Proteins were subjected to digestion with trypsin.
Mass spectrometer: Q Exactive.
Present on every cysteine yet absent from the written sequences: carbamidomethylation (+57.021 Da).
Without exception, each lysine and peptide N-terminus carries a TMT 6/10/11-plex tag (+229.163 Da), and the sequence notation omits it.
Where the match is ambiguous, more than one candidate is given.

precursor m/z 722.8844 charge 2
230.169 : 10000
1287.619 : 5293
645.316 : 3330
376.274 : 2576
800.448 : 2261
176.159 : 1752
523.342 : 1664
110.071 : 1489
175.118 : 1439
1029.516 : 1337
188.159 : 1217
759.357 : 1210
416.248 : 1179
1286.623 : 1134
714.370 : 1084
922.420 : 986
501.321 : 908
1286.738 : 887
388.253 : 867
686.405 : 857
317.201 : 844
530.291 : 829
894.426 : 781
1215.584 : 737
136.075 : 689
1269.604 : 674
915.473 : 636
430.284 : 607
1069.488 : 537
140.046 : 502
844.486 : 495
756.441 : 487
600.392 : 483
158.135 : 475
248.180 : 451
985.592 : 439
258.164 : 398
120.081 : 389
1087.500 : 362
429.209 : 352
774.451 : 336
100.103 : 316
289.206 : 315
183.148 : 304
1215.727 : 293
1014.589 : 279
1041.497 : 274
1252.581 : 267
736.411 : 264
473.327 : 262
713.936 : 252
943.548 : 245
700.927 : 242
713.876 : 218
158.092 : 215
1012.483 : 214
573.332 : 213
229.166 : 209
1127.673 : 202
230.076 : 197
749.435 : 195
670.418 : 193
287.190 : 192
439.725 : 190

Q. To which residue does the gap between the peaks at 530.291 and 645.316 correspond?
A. The separation is 115.025, consistent with aspartate (D) at residue mass 115.027.

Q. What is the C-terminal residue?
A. K, that is, lysine.

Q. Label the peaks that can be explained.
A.
y1 +K: 376.27
y2 +F: 523.34
y3 +Y: 686.41
y4 +N: 800.45
y5 +D: 915.47
y6 +N: 1029.52
b1 +W: 416.25
b2 +N: 530.29
b3 +D: 645.32
b4 +N: 759.36
b5 +Y: 922.42
b6 +F: 1069.49
y6-17: 1012.48
a1: 388.25
a5: 894.43
a6: 1041.50
precursor-18^2+: 713.88
precursor-17^2+: 714.37
Imm-F: 120.08
Imm-Y: 136.08
intact tag: 230.17

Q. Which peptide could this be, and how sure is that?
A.
  WNDNYFK: 99%

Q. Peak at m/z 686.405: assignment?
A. m/z 686.405 is identified as y3, representing the last 3 residues (YFK), charge 1+.

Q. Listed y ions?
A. y1, y2, y3, y4, y5 and y6.

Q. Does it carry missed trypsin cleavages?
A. None present.